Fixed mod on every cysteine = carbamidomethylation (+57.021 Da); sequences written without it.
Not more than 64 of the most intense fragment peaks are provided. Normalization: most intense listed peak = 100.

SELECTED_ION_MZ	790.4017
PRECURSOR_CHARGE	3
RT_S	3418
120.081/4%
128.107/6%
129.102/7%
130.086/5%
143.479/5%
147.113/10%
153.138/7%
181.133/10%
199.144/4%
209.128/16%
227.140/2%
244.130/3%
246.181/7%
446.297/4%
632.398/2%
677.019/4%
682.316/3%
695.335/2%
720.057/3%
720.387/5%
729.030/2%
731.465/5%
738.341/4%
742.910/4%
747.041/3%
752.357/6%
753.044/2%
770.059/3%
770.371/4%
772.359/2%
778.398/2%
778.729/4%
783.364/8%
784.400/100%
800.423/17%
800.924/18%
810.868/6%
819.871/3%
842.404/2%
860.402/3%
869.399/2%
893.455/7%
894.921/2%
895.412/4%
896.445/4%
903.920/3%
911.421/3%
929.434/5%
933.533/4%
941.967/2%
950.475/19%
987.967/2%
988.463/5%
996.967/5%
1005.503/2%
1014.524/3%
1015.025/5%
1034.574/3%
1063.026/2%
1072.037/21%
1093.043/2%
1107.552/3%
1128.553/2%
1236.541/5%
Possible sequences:
1) [Acetyl]-IADKNADDRFFTSDVSVSLVK: 0.80
Measured neutral mass: 2368.183 Da
Explained peaks: 147.113 -> y1, 246.181 -> y2, 446.297 -> y4, 632.398 -> y6, 731.465 -> y7, 933.533 -> y9, 1034.574 -> y10, 742.910 -> y13++, 800.423 -> y14++, 893.455 -> y16++, 950.475 -> y17++, 1014.524 -> y18++, 1072.037 -> y19++, 1107.552 -> y20++, 227.140 -> b2, 770.371 -> b7, 819.871 -> b14++, 129.102 -> y1-H2O, 130.086 -> y1-NH3, 941.967 -> y17-NH3++, 1063.026 -> y19-H2O++, 209.128 -> b2-H2O, 752.357 -> b7-H2O, 810.868 -> b14-H2O++, 860.402 -> b15-H2O++, 903.920 -> b16-H2O++, 996.967 -> b18-H2O++, 128.107 -> a1, 199.144 -> a2, 784.400 -> precursor-H2O+++, 244.130 -> DK internal, 120.081 -> imm(F), 800.924 -> y14++ 13C, 1015.025 -> y18++ 13C

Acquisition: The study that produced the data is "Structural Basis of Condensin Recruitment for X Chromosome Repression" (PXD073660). The sample originates from Caenorhabditis elegans. Sample conditions: treatment: BS3 cross-linking; dose: 0.5 mM BS3; extract: in-gel trypsin digest of cross-linked bands. Digestion of the proteins employed trypsin. Measurements were performed with Orbitrap Ascend as the instrument.